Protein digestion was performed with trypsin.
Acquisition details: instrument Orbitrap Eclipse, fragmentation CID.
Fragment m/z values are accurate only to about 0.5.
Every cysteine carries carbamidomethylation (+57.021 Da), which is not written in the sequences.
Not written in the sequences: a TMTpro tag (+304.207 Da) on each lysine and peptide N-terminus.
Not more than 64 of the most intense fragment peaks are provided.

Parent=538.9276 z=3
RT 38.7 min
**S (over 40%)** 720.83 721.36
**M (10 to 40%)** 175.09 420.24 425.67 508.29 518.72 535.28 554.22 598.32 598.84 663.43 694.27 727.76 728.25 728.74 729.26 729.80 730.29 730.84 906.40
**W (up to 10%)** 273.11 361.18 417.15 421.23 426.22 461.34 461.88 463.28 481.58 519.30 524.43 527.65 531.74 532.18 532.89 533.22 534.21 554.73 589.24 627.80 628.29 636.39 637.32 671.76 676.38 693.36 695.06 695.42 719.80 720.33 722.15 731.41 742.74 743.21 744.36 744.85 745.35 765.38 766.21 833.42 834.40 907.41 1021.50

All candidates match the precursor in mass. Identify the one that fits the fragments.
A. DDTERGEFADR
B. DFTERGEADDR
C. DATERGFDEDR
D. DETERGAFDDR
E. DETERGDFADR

A - DDTERGEFADR. Matched b and y ions: 15 for A, 6 for B, 8 for C, 7 for D and 10 for E.

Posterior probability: 99%
Explained peaks: 175.09 [y1]; 273.11 [y2-17]; 361.18 [y3]; 420.24 [b1]; 421.23 [b1 isotope]; 425.67 [y7(2+)]; 461.34 [b5(2+)]; 508.29 [y4]; 531.74 [y9-18(2+)]; 535.28 [b2]; 554.22 [b7(2+)]; 589.24 [y10-18(2+)]; 598.32 [y10(2+)]; 627.80 [b8(2+)]; 636.39 [b3]; 637.32 [y5]; 663.43 [b9(2+)]; 694.27 [y6]; 720.83 [b10(2+)]; 765.38 [b4]; 766.21 [b4 isotope]; 833.42 [y7-17]; 834.40 [y7-17 isotope]